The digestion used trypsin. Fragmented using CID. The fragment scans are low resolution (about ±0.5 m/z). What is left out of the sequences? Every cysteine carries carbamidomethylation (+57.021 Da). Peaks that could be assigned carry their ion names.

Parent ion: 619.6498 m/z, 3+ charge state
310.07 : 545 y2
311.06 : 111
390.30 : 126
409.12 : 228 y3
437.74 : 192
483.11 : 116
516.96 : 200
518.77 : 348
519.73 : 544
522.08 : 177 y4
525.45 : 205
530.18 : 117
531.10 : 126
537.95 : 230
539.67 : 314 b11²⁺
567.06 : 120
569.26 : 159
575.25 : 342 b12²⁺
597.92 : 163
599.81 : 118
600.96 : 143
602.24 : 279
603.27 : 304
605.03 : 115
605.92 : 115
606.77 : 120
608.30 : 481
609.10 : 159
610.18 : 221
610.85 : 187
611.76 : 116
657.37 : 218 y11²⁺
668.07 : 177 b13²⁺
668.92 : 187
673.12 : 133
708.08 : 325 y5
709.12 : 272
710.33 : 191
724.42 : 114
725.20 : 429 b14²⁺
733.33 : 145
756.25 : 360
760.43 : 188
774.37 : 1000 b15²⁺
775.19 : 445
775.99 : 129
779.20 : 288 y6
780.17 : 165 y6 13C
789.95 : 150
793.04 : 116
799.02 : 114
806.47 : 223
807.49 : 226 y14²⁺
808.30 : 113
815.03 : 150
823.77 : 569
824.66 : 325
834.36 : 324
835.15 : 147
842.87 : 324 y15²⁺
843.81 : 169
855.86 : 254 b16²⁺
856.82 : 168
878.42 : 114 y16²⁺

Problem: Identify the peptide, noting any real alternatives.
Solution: TAAATQFGSGWAWLVYK
Match probability: 0.99